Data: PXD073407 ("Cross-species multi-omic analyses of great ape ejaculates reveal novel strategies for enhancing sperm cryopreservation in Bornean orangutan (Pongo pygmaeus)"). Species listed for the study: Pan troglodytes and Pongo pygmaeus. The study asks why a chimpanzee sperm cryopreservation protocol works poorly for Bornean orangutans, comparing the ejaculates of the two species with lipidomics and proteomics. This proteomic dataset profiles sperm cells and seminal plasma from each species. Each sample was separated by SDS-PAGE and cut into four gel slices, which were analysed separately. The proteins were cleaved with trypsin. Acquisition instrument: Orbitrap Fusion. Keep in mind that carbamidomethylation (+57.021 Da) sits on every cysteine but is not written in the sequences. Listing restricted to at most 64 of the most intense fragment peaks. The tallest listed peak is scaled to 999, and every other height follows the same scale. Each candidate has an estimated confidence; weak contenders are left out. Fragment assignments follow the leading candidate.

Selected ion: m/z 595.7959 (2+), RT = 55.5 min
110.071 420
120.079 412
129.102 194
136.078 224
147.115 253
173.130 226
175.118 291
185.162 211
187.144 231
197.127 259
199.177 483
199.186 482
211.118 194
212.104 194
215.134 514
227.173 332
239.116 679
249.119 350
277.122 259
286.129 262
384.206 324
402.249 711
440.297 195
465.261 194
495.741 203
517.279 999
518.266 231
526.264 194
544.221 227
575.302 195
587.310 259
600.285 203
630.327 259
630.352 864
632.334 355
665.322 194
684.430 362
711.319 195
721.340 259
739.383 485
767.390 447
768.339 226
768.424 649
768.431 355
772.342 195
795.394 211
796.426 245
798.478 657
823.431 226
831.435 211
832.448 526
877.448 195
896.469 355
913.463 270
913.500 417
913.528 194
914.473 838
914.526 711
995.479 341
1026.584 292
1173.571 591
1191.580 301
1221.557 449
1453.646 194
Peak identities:
  517.279 y5
  630.352 y6
  914.473 y8
  402.249 y4
  110.071 imm H
  120.079 imm F
  896.469 y8-H2O
  249.119 a2
  384.206 y7 2+
  175.118 y1
  277.122 b2
Proposed sequence: EFFHIDIGGR - 0.99
Modifications: none
Molecular formula: C55H79N15O15
Calculated monoisotopic mass: 1189.5880 Da
Error: -9.0 ppm
Explained intensity: 26%
Bonds covered: 6 of 9
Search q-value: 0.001
Neutral mass: 1189.577 Da